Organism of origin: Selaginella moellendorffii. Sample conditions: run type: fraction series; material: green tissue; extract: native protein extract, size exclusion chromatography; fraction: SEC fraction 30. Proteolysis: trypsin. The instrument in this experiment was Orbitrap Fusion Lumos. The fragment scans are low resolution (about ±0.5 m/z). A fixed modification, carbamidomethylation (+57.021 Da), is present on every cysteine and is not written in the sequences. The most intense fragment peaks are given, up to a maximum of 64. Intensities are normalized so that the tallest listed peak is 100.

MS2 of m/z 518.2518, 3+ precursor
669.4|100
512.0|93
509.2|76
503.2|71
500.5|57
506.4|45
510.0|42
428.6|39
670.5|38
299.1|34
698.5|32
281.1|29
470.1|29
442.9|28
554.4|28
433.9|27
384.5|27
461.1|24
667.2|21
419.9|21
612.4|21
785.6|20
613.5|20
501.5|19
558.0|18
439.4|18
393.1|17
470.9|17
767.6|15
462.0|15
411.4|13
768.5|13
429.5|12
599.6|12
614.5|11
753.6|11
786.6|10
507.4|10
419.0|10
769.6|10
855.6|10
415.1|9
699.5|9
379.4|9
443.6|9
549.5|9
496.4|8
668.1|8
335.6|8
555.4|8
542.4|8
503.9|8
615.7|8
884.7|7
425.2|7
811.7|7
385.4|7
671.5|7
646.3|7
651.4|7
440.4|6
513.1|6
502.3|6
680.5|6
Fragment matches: 439.4 y3, 554.4 y4, 669.4 y5, 855.6 y7, 428.6 y7^2, 667.2 y12^2, 698.5 b7, 785.6 b8, 884.7 b9, 442.9 b9^2, 500.5 b10^2, 558.0 b11^2, 651.4 y5-H2O, 680.5 b7-H2O, 599.6 b12-H2O^2, 440.4 y3 M+1, 555.4 y4 M+1, 670.5 y5 M+1, 699.5 b7 M+1, 786.6 b8 M+1
Rank 1: GYGHIGISVDDTYR
Conf.: 99%
Also possible: none found
Modified residues: none
Elemental formula: C68H101N19O23
Calculated mass: 1551.7318 Da
Precursor error: +1.2 ppm
Stretches of unproven order: G1-Y2, G3-I7, T12-R14